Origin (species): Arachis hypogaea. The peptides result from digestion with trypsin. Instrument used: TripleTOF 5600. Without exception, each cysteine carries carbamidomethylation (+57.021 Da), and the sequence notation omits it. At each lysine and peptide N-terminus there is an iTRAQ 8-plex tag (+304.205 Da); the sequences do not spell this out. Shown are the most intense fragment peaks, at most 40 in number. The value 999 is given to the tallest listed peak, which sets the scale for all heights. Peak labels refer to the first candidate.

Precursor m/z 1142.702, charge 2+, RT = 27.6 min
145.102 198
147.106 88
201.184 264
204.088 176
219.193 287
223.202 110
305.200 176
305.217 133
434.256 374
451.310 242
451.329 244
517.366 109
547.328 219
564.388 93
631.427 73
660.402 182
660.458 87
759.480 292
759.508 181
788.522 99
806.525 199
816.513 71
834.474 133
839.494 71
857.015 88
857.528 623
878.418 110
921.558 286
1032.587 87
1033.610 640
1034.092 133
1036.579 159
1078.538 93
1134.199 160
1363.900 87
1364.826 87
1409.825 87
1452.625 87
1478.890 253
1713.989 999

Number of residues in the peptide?
Residue count: 12.

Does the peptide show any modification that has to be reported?
No, none.

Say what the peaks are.
- y1, 451.310
- y4, 806.525
- y5, 921.558
- y6, 1036.579
- b1, 434.256
- b4, 759.480
- b5, 816.513
- b8, 1478.890
- y3-NH3, 660.458
- y4-H2O, 788.522
- precursor-NH3²⁺, 1134.199

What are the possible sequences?
ELLVGKDDELLK - confident

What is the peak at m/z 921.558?
m/z 921.558: y5, the last 5 residues (DELLK), charge 1+.

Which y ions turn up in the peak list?
y1, y4, y5 and y6.

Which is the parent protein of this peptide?
NAD(P)-binding domain-containing protein (Ahy_A04g019770, A0A445DGI7), residues 699 to 710.

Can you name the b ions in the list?
b1, b4, b5 and b8.